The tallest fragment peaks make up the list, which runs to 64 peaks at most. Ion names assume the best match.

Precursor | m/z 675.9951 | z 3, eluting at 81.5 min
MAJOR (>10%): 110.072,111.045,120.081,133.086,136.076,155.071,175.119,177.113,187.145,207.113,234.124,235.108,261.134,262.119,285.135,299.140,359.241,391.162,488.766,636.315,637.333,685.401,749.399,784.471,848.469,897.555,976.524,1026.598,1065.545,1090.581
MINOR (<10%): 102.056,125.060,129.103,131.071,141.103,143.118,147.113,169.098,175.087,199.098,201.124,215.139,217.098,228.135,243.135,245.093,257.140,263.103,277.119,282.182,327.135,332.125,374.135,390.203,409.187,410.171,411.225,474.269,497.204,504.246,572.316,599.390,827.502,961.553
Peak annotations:
120.081 immonium F
136.076 immonium Y
175.119 y1
299.140 a2
327.135 b2
359.241 y3
410.171 internal-FFD
474.269 y4
488.766 y7^2
497.204 internal-SFFD
637.333 y5
976.524 y7
Suggested sequence: YYSFFDLNPK(+114.04)YDAIR (secure, 99%)
Modifications: a diglycine remnant of ubiquitin on K10; Molecular formula: C96H132N22O27; Theoretical neutral mass: 2024.9632 Da; Precursor error: +0.1 ppm; Matched intensity: 34%; Taxon: Homo sapiens; Residues the ladder does not order: S3-N8, P9-K10, A13-I14
Likely interfering peptide: NFELVINLSM(+15.99)R, 2+, precursor 676.35. Ions: b2 262.119, b3 391.162, y3 409.187, b4 504.246, y5 636.315, y6 749.399, y7 848.469, y8 961.553

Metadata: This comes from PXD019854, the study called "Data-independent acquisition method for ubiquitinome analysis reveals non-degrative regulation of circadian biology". Sampled organism(s): Homo sapiens. Experimental condition: strain: U2OS; material: cells; treatment: MG132 (proteasome inhibitor); dose: 10 µM; time: 4 h; medium: DMEM with 10% fetal bovine serum; extract: diGly (K-ε-GG) antibody enrichment; fraction: pool P2. The protein sample was treated with trypsin for digestion. Instrument used: Q Exactive. Fragmentation used: HCD.